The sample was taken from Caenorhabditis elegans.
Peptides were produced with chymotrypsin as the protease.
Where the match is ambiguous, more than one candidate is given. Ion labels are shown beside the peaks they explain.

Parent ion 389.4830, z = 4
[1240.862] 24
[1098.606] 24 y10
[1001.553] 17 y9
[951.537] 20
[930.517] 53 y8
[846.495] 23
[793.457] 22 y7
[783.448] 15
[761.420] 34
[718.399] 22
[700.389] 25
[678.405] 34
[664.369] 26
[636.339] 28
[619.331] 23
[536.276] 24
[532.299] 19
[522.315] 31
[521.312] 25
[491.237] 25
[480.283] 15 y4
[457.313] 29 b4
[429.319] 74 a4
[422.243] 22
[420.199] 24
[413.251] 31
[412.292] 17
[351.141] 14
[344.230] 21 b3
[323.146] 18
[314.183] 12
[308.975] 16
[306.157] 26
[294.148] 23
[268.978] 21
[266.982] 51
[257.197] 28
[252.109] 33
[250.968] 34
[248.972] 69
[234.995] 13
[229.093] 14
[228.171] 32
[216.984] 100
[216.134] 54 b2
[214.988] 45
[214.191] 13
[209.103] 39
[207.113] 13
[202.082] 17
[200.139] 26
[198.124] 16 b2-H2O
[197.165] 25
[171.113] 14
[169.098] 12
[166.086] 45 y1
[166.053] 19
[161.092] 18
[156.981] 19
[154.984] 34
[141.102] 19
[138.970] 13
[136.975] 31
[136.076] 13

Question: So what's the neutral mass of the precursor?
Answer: Taking the proton mass 1.00728 off the m/z and then multiplying by 4 gives 1553.903 Da.

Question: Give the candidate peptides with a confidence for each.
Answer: SKKIPAHNAKVKSF - secure